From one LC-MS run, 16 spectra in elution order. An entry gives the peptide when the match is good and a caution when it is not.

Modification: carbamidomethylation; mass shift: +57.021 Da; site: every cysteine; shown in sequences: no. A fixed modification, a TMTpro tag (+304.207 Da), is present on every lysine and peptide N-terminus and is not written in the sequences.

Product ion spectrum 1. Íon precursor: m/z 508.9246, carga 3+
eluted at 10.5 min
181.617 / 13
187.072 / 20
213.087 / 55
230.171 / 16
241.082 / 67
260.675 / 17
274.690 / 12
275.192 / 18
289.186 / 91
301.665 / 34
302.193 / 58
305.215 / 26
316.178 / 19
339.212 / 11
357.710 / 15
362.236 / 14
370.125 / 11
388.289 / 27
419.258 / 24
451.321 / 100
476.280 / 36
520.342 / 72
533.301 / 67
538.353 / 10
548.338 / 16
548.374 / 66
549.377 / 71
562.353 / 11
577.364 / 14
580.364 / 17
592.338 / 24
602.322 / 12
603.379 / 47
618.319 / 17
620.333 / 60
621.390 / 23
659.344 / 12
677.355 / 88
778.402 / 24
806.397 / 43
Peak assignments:
| m/z | ion |
|---|---|
| 451.321 | y1 |
| 677.355 | b6 |
| 520.342 | y2-H3PO4 |
| 533.301 | b4 |
| 620.333 | b5 |
| 806.397 | b7 |
| 476.280 | b3 |
| 305.215 | whole tag |
| 778.402 | a7 |
| 592.338 | a5 |
| 419.258 | b2 |
| 621.390 | y3-H3PO4 |
| 187.072 | internal GE |
| 260.675 | y2-H3PO4++ |
| 618.319 | y2 |
| 362.236 | b1 |
| 602.322 | b5-H2O |
| 659.344 | b6-H2O |
Interpretation: GGGGSGETS(ph)K (0.98)
Modified residues: phosphorylation on S9
Formula: C47[13C]14H104N13[15N]4O25P
Source protein: Formin-2 (Fmn2, Q9JL04)
Protein's organism: Mus musculus

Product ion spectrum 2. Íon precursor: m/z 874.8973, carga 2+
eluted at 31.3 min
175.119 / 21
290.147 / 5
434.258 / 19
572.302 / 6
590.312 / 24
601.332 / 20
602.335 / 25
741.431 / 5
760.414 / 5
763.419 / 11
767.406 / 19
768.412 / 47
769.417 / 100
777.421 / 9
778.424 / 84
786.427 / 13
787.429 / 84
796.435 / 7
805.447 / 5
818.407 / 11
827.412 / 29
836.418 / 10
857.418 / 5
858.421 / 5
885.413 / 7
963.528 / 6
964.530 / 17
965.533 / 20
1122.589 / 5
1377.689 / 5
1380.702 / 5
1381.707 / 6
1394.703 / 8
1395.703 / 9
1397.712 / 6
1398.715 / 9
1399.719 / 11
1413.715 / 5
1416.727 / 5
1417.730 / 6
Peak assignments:
| m/z | ion |
|---|---|
| 590.312 | b3-H3PO4 |
| 175.119 | y1 |
| 601.332 | y5 |
| 767.406 | y7-H3PO4 |
| 434.258 | b1 |
| 786.427 | b5-H3PO4 |
| 963.528 | y9-H3PO4 |
| 290.147 | y2 |
Interpretation: ESS(ph)PVPS(ph)PTLDR (0.70); or ES(ph)SPVPS(ph)PTLDR (0.25)
Same sequence; the site is what is uncertain.
Source protein: Spectrin beta chain, non-erythrocytic 1 (Sptbn1, Q62261)
Protein's organism: Mus musculus

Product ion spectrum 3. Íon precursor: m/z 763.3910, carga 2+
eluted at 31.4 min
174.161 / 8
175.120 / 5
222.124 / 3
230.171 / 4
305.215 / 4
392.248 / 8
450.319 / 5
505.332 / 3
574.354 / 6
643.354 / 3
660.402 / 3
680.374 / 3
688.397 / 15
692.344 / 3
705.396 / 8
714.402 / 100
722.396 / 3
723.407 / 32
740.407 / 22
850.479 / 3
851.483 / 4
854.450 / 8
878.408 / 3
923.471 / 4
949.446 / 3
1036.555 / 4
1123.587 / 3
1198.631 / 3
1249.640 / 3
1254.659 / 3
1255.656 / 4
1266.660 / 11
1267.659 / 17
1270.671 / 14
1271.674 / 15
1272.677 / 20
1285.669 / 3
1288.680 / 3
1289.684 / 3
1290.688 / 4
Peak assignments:
| m/z | ion |
|---|---|
| 714.402 | p-H3PO4++ |
| 740.407 | y7 |
| 688.397 | b4-H3PO4 |
| 854.450 | y8 |
| 392.248 | b1 |
| 574.354 | b3-H3PO4 |
| 175.120 | y1 |
| 923.471 | y9-H3PO4 |
| 1036.555 | y10-H3PO4 |
| 305.215 | whole tag |
| 643.354 | y6 |
| 505.332 | b2 |
| 722.396 | y7-H2O |
Interpretation: SIS(ph)NPPGSNLR (0.99)
Modified residues: phosphorylation on S3
Formula: C55[13C]7H106N17[15N]2O23P
Source protein: Serine/threonine-protein kinase WNK1 (Wnk1, P83741)
Protein's organism: Mus musculus

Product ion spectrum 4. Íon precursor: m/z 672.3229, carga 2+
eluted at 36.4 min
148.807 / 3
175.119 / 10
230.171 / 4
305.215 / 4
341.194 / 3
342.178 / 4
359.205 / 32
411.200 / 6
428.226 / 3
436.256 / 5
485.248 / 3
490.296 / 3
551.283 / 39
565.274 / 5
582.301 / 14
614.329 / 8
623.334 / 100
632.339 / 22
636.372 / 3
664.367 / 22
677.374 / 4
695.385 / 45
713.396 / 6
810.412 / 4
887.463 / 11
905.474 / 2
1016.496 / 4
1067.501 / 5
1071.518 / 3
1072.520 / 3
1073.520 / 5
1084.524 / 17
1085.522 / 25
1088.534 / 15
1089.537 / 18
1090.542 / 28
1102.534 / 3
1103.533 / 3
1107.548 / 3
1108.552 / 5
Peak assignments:
| m/z | ion |
|---|---|
| 623.334 | p-H3PO4++ |
| 695.385 | y7-H3PO4 |
| 551.283 | b2 |
| 359.205 | y3 |
| 664.367 | b3 |
| 582.301 | y6-H3PO4 |
| 887.463 | b6-H3PO4 |
| 175.119 | y1 |
| 436.256 | b1 |
| 342.178 | y3-NH3 |
| 810.412 | y8-H3PO4 |
| 305.215 | whole tag |
| 341.194 | y3-H2O |
| 636.372 | a3 |
| 485.248 | y5-H3PO4 |
| 428.226 | y4-H3PO4 |
Interpretation: MDLPGS(ph)PSR (0.98)
Modified residues: phosphorylation on S6
Formula: C47[13C]7H92N13[15N]2O20PS
Source protein: Tau-tubulin kinase 1 (Ttbk1, Q6PCN3)
Protein's organism: Mus musculus

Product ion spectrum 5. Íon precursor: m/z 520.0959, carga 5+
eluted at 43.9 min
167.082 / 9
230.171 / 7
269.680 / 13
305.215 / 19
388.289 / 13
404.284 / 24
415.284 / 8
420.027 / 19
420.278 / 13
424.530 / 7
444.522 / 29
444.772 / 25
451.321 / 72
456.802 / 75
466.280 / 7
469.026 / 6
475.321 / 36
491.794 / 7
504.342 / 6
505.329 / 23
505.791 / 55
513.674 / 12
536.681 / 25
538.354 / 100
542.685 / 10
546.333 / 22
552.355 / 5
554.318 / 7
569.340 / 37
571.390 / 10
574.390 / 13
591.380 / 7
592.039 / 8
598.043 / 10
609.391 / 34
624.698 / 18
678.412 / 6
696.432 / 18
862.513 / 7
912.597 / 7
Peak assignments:
| m/z | ion |
|---|---|
| 538.354 | y2 |
| 456.802 | b6-H3PO4++ |
| 451.321 | y1 |
| 505.791 | b6++ |
| 475.321 | b2 |
| 609.391 | y3 |
| 404.284 | b1 |
| 505.329 | b7-H3PO4++ |
| 546.333 | b9+++ |
| 305.215 | whole tag |
| 696.432 | y8-H3PO4++ |
| 269.680 | y2++ |
| 574.390 | b3 |
| 415.284 | b5++ |
| 862.513 | b10++ |
| 554.318 | b7++ |
| 912.597 | b6-H3PO4 |
| 591.380 | y3-H2O |
| 678.412 | y4-H3PO4 |
Interpretation: VAVVRT(ph)PPKSPS(ph)ASK (0.65); or VAVVRT(ph)PPKS(ph)PSASK (0.35)
Same sequence; the site is what is uncertain.
Source protein: Microtubule-associated protein tau (Mapt, P10637)
Protein's organism: Mus musculus

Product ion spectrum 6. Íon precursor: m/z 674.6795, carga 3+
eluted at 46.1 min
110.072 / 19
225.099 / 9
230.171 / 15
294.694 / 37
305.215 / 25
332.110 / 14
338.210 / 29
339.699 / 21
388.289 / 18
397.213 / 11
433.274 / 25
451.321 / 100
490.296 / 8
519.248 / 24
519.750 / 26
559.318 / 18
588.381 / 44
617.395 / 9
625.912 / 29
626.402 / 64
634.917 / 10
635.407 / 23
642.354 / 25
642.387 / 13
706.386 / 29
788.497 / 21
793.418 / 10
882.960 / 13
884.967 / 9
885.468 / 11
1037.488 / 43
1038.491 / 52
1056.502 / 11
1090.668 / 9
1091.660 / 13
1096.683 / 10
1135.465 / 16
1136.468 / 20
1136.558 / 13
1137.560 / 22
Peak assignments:
| m/z | ion |
|---|---|
| 451.321 | y1 |
| 1038.491 | b7-H3PO4 M+1 |
| 588.381 | y2 |
| 1037.488 | b7-H3PO4 |
| 294.694 | y2++ |
| 706.386 | b4-H3PO4 |
| 338.210 | y3++ |
| 305.215 | whole tag |
| 433.274 | b1 |
| 788.497 | y4 |
| 1136.468 | b7 M+1 |
| 110.072 | H immonium |
| 559.318 | b3-H3PO4 |
| 1135.465 | b7 |
| 332.110 | internal SED |
| 1136.558 | b8-H3PO4 |
| 793.418 | b5-H3PO4 |
| 225.099 | internal SH |
| 490.296 | b2 |
Interpretation: QGS(ph)FSEDVISHK (0.90); or QGSFS(ph)EDVISHK (0.05)
Same sequence; the site is what is uncertain.
Modified residues: phosphorylation on S3
Formula: C73[13C]14H139N18[15N]4O30P
Source protein: Microtubule-actin cross-linking factor 1, isoforms 1/2/3/4 (Macf1, Q9QXZ0)
Protein's organism: Mus musculus

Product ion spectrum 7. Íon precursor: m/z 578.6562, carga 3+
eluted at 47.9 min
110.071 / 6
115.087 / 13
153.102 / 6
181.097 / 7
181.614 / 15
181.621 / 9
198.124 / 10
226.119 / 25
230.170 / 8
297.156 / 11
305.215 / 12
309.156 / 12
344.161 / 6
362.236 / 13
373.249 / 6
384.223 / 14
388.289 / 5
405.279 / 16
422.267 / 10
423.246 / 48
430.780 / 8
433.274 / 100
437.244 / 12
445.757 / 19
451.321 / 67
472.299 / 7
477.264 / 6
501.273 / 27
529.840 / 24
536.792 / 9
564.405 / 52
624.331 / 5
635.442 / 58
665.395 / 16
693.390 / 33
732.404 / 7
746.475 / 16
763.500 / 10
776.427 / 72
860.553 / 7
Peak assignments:
| m/z | ion |
|---|---|
| 433.274 | b2 |
| 776.427 | b5-H3PO4 |
| 451.321 | y1 |
| 635.442 | y3 |
| 564.405 | y2 |
| 693.390 | b4 |
| 226.119 | internal PQ |
| 405.279 | a2 |
| 746.475 | y4-NH3 |
| 665.395 | a4 |
| 362.236 | b1 |
| 305.215 | whole tag |
| 297.156 | internal PQA |
| 763.500 | y4 |
| 422.267 | y5-NH3++ |
| 198.124 | internal PQ-CO |
| 430.780 | y5++ |
| 860.553 | y5 |
| 472.299 | y6-H3PO4++ |
Interpretation: GAPYT(ph)PQALK (0.99)
Modified residues: phosphorylation on T5
Formula: C64[13C]14H127N14[15N]4O23P
Source protein: Pleckstrin homology domain-containing family O member 1 (Plekho1, Q9JIY0)
Protein's organism: Mus musculus

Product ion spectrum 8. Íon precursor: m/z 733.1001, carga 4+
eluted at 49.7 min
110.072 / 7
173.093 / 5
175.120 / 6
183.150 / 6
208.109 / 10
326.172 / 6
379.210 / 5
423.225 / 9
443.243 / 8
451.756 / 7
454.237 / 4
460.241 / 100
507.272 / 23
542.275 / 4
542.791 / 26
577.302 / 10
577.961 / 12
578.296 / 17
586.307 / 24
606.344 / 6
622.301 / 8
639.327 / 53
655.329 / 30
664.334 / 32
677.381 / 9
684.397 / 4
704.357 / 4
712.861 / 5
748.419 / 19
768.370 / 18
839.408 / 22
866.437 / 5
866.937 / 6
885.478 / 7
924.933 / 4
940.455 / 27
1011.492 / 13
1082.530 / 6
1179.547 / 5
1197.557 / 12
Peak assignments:
| m/z | ion |
|---|---|
| 639.327 | y5 |
| 664.334 | b11-H3PO4++ |
| 940.455 | y8 |
| 542.791 | b8++ |
| 586.307 | b9++ |
| 507.272 | b7++ |
| 839.408 | y7 |
| 748.419 | b5 |
| 768.370 | y6 |
| 1011.492 | y9 |
| 1197.557 | y11 |
| 577.302 | b9-H2O++ |
| 423.225 | internal PPID |
| 677.381 | b4 |
| 443.243 | b6++ |
| 622.301 | y5-NH3 |
| 110.072 | H immonium |
| 885.478 | b6 |
| 175.120 | y1 |
| 1082.530 | y10 |
| 606.344 | b3 |
| 326.172 | internal PID |
| 712.861 | b12-H3PO4++ |
| 173.093 | internal TA |
| 1179.547 | y11-H2O |
| 379.210 | y3 |
| 542.275 | y4 |
| 704.357 | y13++ |
Interpretation: ETAAAHQASSS(ph)PPIDAATAEPYGFR (0.65); or ETAAAHQASS(ph)SPPIDAATAEPYGFR (0.15); or ETAAAHQAS(ph)SSPPIDAATAEPYGFR (0.15)
Same sequence; the site is what is uncertain.
Source protein: Microtubule-associated protein 1B (Map1b, P14873)
Protein's organism: Mus musculus

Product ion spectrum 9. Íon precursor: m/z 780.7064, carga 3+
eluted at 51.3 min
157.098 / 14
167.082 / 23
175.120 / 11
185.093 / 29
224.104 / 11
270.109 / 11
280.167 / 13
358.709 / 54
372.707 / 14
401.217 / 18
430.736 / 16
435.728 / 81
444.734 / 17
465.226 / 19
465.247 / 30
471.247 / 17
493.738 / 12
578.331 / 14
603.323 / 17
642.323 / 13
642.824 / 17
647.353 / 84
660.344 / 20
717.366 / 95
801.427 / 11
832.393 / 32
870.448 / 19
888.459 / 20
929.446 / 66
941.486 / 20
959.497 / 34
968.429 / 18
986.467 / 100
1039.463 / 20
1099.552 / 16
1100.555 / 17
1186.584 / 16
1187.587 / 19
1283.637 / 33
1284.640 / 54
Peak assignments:
| m/z | ion |
|---|---|
| 986.467 | y12 |
| 717.366 | y9 |
| 647.353 | b3-H3PO4 |
| 929.446 | y11 |
| 959.497 | b7-H3PO4 |
| 1283.637 | y15 |
| 832.393 | y10 |
| 465.247 | b1 |
| 185.093 | internal PS |
| 167.082 | internal PS-H2O |
| 660.344 | y8 |
| 1039.463 | b7-H2O |
| 888.459 | b6-H3PO4 |
| 465.226 | y11++ |
| 1187.587 | y14 M+1 |
| 968.429 | b6-H2O |
| 1100.555 | y13 M+1 |
| 642.824 | y15++ M+1 |
| 603.323 | y7 |
| 1186.584 | y14 |
| 1099.552 | y13 |
| 578.331 | b2 |
| 157.098 | internal PS-CO |
| 642.323 | y15++ |
| 493.738 | y12++ |
| 270.109 | internal GPD |
| 175.120 | y1 |
| 801.427 | b5-H3PO4 |
Interpretation: CLS(ph)PGSAPSLGPDGGGGGSGLR (0.99)
Modified residues: phosphorylation on S3
Formula: C87[13C]7H156N27[15N]2O36PS
Source protein: Transcription factor SOX-10 (Sox10, Q04888)
Protein's organism: Mus musculus

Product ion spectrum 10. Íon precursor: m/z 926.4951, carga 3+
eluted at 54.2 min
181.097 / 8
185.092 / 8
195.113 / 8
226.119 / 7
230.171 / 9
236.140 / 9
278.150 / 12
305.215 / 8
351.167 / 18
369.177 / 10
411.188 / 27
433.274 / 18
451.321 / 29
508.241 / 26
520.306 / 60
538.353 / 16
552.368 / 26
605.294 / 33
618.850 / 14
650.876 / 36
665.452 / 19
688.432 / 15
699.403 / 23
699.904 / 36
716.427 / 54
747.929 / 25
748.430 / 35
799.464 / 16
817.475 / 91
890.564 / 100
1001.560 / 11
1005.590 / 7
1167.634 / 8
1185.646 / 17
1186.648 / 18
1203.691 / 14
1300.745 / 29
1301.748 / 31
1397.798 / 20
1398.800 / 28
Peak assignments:
| m/z | ion |
|---|---|
| 890.564 | y5 |
| 817.475 | b6 |
| 520.306 | b3 |
| 716.427 | b5 |
| 650.876 | y9++ |
| 699.904 | y10++ M+1 |
| 748.430 | y11++ M+1 |
| 605.294 | internal PPPPTD |
| 1301.748 | y9 M+1 |
| 1300.745 | y9 |
| 451.321 | y1 |
| 1398.800 | y10 M+1 |
| 411.188 | internal PPTD |
| 508.241 | internal PPPTD |
| 552.368 | y2 |
| 747.929 | y11++ |
| 699.403 | y10++ |
| 1397.798 | y10 |
| 665.452 | y3 |
| 1186.648 | b10-H3PO4 M+1 |
| 433.274 | b2 |
| 1185.646 | b10-H3PO4 |
| 799.464 | b6-H2O |
| 688.432 | a5 |
| 1203.691 | y8 |
| 1001.560 | b8 |
| 195.113 | internal PP |
| 185.092 | internal SP |
| 305.215 | whole tag |
| 226.119 | internal PQ |
| 1005.590 | y6 |
Interpretation: GASPVTPSTT(ph)PPPPTDPQLTK (0.70); or GASPVTPST(ph)TPPPPTDPQLTK (0.25)
Same sequence; the site is what is uncertain.
Source protein: Centrosomal protein of 170 kDa protein B (Cep170b, Q80U49)
Protein's organism: Mus musculus

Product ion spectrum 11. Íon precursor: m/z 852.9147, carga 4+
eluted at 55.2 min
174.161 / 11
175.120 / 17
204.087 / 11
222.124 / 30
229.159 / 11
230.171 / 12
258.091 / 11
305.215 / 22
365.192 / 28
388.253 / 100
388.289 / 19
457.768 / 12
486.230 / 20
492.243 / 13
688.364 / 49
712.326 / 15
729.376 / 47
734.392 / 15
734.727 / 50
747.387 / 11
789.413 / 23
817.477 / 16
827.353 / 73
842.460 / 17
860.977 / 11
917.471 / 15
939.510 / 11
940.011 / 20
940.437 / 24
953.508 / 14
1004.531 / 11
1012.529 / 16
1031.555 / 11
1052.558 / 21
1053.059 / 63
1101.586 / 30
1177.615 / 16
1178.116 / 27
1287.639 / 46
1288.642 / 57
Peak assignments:
| m/z | ion |
|---|---|
| 827.353 | b4 |
| 1288.642 | y11 M+1 |
| 688.364 | y6 |
| 729.376 | b4-H3PO4 |
| 1287.639 | y11 |
| 940.437 | b5 |
| 789.413 | y7 |
| 305.215 | whole tag |
| 1052.558 | y16++ |
| 486.230 | b1 |
| 940.011 | y14++ M+1 |
| 842.460 | b5-H3PO4 |
| 175.120 | y1 |
| 817.477 | internal PEGTK |
| 917.471 | y8 |
| 712.326 | b3 |
| 734.392 | y17+++ |
| 492.243 | y4 |
| 939.510 | y14++ |
| 258.091 | internal PC |
Interpretation: T(ph)PEDIST(ph)PPEGTKPCLQTPVTSER (0.80); or T(ph)PEDIS(ph)TPPEGTKPCLQTPVTSER (0.15)
Same sequence; the site is what is uncertain.
Source protein: Ankyrin-2 (Ank2, Q8C8R3)
Protein's organism: Mus musculus

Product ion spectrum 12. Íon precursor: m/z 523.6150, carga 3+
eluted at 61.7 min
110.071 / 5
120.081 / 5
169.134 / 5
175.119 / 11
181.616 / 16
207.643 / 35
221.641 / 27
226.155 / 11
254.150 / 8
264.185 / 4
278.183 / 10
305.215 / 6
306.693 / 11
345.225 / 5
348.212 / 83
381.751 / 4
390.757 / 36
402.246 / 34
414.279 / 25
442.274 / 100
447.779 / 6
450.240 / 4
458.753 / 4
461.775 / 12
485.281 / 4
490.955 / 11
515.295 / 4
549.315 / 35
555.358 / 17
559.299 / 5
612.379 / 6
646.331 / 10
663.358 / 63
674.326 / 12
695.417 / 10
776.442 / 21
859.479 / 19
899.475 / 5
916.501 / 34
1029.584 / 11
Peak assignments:
| m/z | ion |
|---|---|
| 442.274 | b1 |
| 348.212 | b4-H3PO4++ |
| 663.358 | y6 |
| 549.315 | y5 |
| 402.246 | y4 |
| 916.501 | y9-H3PO4 |
| 221.641 | b1++ |
| 414.279 | a1 |
| 776.442 | y7 |
| 859.479 | y8-H3PO4 |
| 555.358 | b2 |
| 461.775 | b6-H3PO4++ |
| 175.119 | y1 |
| 1029.584 | y10-H3PO4 |
| 306.693 | b3++ |
| 490.955 | p-H3PO4+++ |
| 278.183 | b2++ |
| 695.417 | b4-H3PO4 |
| 646.331 | y6-NH3 |
| 612.379 | b3 |
| 305.215 | whole tag |
| 120.081 | F immonium |
| 345.225 | y3 |
| 110.071 | H immonium |
| 458.753 | y9-H3PO4++ |
| 515.295 | y10-H3PO4++ |
Interpretation: HLGT(ph)LNFGGIR (0.99)
Modified residues: phosphorylation on T4
Formula: C61[13C]7H111N18[15N]2O20P
Source protein: V-type proton ATPase 116 kDa subunit a 1 (Atp6v0a1, Q9Z1G4)
Protein's organism: Mus musculus

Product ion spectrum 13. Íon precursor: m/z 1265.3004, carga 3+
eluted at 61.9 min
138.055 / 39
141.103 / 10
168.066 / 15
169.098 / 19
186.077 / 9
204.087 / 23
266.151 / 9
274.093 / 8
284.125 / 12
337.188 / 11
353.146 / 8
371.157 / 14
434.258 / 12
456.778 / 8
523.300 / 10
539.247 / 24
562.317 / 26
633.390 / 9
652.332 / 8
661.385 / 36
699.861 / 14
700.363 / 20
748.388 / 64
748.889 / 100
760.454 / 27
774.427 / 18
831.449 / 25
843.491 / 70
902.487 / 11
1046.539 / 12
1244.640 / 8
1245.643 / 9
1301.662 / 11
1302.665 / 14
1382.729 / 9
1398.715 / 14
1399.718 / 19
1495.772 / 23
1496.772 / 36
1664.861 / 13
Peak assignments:
| m/z | ion |
|---|---|
| 748.889 | y17++ M+1 |
| 843.491 | b5-H3PO4 |
| 748.388 | y17++ |
| 661.385 | b3 |
| 1496.772 | y17 M+1 |
| 760.454 | b4 |
| 562.317 | b2 |
| 831.449 | y9 |
| 539.247 | internal PPAASD |
| 1495.772 | y17 |
| 700.363 | y16++ M+1 |
| 169.098 | internal PA |
| 1399.718 | y16 M+1 |
| 774.427 | y8 |
| 371.157 | internal PADS |
| 1398.715 | y16 |
| 1302.665 | y15 M+1 |
| 699.861 | y16++ |
| 434.258 | b1 |
| 1046.539 | y12 |
| 284.125 | internal PAD |
| 1301.662 | y15 |
| 902.487 | y10 |
| 337.188 | internal PPAA |
| 141.103 | internal PA-CO |
| 523.300 | y5 |
| 1245.643 | y14 M+1 |
| 266.151 | internal PPA |
| 633.390 | a3 |
| 1244.640 | y14 |
Interpretation: EQVVT(ph)PPAASDIPADSPAPAPPGPTGSAGPPGPPGPR (0.70); or EQVVTPPAASDIPADS(ph)PAPAPPGPTGSAGPPGPPGPR (0.15); or other (0.15)
Same sequence; the site is what is uncertain.
Source protein: SH3-containing GRB2-like protein 3-interacting protein 1 (Sgip1, Q8VD37)
Protein's organism: Mus musculus

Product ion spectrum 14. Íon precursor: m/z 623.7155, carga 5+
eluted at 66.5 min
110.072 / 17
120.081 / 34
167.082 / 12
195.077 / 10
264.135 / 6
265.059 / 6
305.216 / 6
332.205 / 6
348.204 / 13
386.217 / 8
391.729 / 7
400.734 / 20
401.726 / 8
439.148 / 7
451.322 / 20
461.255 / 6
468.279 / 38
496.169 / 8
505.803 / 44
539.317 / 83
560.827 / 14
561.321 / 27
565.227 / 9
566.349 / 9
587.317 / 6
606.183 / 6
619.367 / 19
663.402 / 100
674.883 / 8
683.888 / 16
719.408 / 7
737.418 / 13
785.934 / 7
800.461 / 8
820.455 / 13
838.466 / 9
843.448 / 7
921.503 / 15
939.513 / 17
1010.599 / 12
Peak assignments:
| m/z | ion |
|---|---|
| 663.402 | y3 |
| 539.317 | b2 |
| 505.803 | y6++ |
| 468.279 | b1 |
| 120.081 | F immonium |
| 561.321 | y7-NH3++ |
| 451.322 | y1 |
| 400.734 | y4++ |
| 619.367 | y8++ |
| 110.072 | H immonium |
| 939.513 | b6 |
| 683.888 | y9++ |
| 921.503 | b6-H2O |
| 560.827 | y7-H2O++ |
| 737.418 | b4 |
| 348.204 | internal PLH |
| 820.455 | b5-H2O |
| 1010.599 | y6 |
| 566.349 | y2 |
| 838.466 | b5 |
| 674.883 | y9-H2O++ |
| 800.461 | y4 |
| 785.934 | y11++ |
| 843.448 | y12++ |
| 719.408 | b4-H2O |
| 391.729 | y4-H2O++ |
| 265.059 | internal PS(ph) |
| 606.183 | internal PS(ph)PED |
| 332.205 | y3++ |
| 305.216 | whole tag |
Interpretation: YAPTTTPS(ph)PEDGFEVQPLHPDK (0.90); or YAPTTT(ph)PSPEDGFEVQPLHPDK (0.10)
Same sequence; the site is what is uncertain.
Modified residues: phosphorylation on S8
Formula: C125[13C]14H211N28[15N]4O46P
Source protein: Sodium- and chloride-dependent glycine transporter 1 (Slc6a9, P28571)
Protein's organism: Mus musculus

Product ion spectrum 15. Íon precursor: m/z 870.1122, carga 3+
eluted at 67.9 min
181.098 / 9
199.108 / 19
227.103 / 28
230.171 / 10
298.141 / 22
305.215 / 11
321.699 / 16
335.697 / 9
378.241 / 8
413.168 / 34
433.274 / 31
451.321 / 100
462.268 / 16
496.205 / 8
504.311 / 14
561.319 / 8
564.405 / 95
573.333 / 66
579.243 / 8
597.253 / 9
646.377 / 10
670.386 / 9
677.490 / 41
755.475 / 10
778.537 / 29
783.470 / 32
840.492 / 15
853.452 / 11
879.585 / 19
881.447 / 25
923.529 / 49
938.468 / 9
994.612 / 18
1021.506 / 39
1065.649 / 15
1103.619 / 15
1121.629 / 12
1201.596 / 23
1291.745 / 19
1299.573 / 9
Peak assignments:
| m/z | ion |
|---|---|
| 451.321 | y1 |
| 564.405 | y2 |
| 573.333 | b3-H3PO4 |
| 677.490 | y3 |
| 1021.506 | b7-H3PO4 |
| 413.168 | internal PEAD |
| 783.470 | b5-H3PO4 |
| 433.274 | b1 |
| 778.537 | y4 |
| 227.103 | internal PE |
| 881.447 | b5 |
| 298.141 | internal PEA |
| 879.585 | y5 |
| 1291.745 | y9 |
| 199.108 | internal PT |
| 994.612 | y6 |
| 840.492 | b6-H3PO4 |
| 1065.649 | y7 |
| 504.311 | b2 |
| 305.215 | whole tag |
| 853.452 | a5 |
| 646.377 | y9++ |
| 938.468 | b6 |
| 181.098 | internal PT-H2O |
| 670.386 | b4-H3PO4 |
| 1299.573 | b9-H2O |
Interpretation: QAS(ph)PLGT(ph)PTPEADTTLLK (0.95)
Modified residues: phosphorylation on S3 and phosphorylation on T7
Formula: C96[13C]14H186N22[15N]4O41P2
Source protein: GTP-binding protein REM 2 (Rem2, Q8VEL9)
Protein's organism: Mus musculus

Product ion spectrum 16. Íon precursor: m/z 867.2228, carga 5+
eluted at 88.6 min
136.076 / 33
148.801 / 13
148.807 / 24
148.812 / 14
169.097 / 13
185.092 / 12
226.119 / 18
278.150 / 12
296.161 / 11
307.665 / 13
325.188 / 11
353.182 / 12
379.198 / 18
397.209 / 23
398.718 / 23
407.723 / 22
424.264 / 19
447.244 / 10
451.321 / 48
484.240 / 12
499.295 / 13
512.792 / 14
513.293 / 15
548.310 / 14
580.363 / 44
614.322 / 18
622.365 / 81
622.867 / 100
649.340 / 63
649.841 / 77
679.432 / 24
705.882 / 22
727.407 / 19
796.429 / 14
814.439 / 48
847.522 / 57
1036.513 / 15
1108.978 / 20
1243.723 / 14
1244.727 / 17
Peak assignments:
| m/z | ion |
|---|---|
| 622.867 | y9++ M+1 |
| 622.365 | y9++ |
| 649.841 | b10++ M+1 |
| 649.340 | b10++ |
| 847.522 | y5 |
| 451.321 | y1 |
| 814.439 | b5 |
| 580.363 | y2 |
| 136.076 | Y immonium |
| 679.432 | y3 |
| 398.718 | b5-H2O++ |
| 397.209 | internal PPTT |
| 407.723 | b5++ |
| 705.882 | b11++ |
| 727.407 | b4 |
| 424.264 | y5++ |
| 614.322 | b3 |
| 1244.727 | y9 M+1 |
| 513.293 | b7++ M+1 |
| 1243.723 | y9 |
| 512.792 | b7++ |
| 796.429 | b5-H2O |
| 548.310 | b8++ |
| 169.097 | internal PA |
| 499.295 | b2 |
| 307.665 | b3++ |
| 278.150 | internal PPT-H2O |
| 185.092 | internal SP |
| 484.240 | internal PLASD |
| 296.161 | internal PPT |
| 447.244 | b6-H2O++ |
Interpretation: GHDLSPLASDILTNTS(ph)GSMDEGDDYLPPTTPAVEK (0.30); or GHDLSPLASDILTNTSGS(ph)MDEGDDYLPPTTPAVEK (0.30); or GHDLSPLASDILTNTSGSMDEGDDY(ph)LPPTTPAVEK (0.10); or GHDLSPLASDILTNT(ph)SGSMDEGDDYLPPTTPAVEK (0.10); or other (0.20)
Same sequence; the site is what is uncertain.

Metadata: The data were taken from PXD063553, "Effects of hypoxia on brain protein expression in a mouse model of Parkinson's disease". The analysed material came from Mus musculus. The study tests whether chronic continuous hypoxia (11% oxygen) prevents neurodegeneration in a mouse Parkinson's disease model made by intrastriatal injection of alpha-synuclein preformed fibrils, with alpha-synuclein monomer as the control. Substantia nigra proteomes and phosphoproteomes from four groups (monomer or fibril injection, each under normoxia or hypoxia) were quantified by TMTpro multiplexing. Conditions of this sample: strain: C57BL/6J; material: substantia nigra; extract: phosphopeptide enrichment (Fe-NTA); method: TMTpro multiplex, Orbitrap LC-MS/MS; mixed conditions: alpha-synuclein monomer or preformed fibril injection, normoxia (21% oxygen) or hypoxia (11% oxygen). Protease used: trypsin. Precursor fragmentation: HCD.